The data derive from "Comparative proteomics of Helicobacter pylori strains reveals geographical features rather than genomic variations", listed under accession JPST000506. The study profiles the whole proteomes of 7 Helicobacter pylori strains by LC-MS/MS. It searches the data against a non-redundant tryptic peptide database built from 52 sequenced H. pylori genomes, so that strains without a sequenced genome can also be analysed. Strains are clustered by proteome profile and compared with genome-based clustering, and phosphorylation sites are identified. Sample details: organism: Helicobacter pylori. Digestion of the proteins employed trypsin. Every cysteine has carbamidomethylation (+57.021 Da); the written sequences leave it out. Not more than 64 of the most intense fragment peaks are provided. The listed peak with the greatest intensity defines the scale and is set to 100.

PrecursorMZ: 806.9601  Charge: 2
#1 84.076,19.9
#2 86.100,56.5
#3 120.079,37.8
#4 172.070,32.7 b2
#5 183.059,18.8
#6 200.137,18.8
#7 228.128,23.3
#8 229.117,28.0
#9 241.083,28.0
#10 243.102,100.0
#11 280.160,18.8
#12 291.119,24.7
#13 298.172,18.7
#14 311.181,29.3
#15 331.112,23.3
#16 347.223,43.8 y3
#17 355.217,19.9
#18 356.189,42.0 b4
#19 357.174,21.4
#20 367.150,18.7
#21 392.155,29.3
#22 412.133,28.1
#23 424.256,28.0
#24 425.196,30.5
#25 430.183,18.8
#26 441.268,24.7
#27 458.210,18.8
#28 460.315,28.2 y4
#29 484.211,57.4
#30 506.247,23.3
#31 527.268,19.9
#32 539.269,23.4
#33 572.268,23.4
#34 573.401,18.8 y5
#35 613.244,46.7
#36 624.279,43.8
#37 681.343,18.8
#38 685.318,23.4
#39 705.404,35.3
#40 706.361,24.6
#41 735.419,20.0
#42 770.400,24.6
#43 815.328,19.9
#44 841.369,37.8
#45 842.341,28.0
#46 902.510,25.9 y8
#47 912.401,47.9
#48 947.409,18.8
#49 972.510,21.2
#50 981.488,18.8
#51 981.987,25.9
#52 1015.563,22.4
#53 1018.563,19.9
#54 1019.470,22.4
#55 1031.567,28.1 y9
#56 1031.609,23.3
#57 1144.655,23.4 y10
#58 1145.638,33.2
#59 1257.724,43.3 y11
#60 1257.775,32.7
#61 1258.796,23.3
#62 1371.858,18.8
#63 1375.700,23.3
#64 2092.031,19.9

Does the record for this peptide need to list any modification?
None.

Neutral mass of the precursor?
The neutral mass is 1611.906 Da, from (m/z − 1.00728) × 2.

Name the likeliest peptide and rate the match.
NGALLLEEEAILSLK (almost certain)

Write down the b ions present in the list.
b2 and b4.

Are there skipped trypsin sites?
Missed cleavages: none.